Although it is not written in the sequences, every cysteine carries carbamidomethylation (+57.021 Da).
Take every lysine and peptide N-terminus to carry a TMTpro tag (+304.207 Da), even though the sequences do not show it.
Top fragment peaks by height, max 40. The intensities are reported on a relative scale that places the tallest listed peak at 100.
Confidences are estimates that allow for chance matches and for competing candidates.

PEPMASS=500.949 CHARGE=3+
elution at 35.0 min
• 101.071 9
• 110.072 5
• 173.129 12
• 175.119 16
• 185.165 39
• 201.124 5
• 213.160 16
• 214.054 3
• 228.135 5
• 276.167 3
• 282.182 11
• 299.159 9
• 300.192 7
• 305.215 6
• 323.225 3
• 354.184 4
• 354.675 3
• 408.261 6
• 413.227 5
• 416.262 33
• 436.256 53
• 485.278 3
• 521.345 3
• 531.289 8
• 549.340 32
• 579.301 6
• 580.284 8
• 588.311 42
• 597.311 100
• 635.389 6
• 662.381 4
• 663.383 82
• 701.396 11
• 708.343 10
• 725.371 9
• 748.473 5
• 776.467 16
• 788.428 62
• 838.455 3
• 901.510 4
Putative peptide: MINLQPSHTR
Probability: 0.99
Bonds covered: 8 of 9 | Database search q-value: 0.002 | Termini: one end was not made by the enzyme | Order taken from the database: P6-S7
Labelled peaks:
| m/z | ion |
|---|---|
| 101.071 | imm. Q |
| 110.072 | imm. H |
| 175.119 | y1 |
| 228.135 | int(IN) |
| 276.167 | y2 |
| 299.159 | y5++ |
| 305.215 | whole tag |
| 354.184 | y6-H2O++ |
| 354.675 | y6-NH3++ |
| 408.261 | a1 |
| 413.227 | y3 |
| 436.256 | b1 |
| 521.345 | a2 |
| 549.340 | b2 |
| 579.301 | y5-H2O |
| 580.284 | y5-NH3 |
| 597.311 | y5 |
| 635.389 | a3 |
| 663.383 | b3 |
| 708.343 | y6-NH3 |
| 725.371 | y6 |
| 748.473 | a4 |
| 776.467 | b4 |
| 838.455 | y7 |

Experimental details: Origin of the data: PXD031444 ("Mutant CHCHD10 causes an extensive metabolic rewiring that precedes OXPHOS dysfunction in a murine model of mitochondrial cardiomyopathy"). Sample origin: Mus musculus. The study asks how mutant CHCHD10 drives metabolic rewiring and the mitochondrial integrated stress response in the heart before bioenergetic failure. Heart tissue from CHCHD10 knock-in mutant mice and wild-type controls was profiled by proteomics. Conditions of this sample: material: heart. Digestion: trypsin. These are HCD spectra acquired on Orbitrap Fusion Lumos.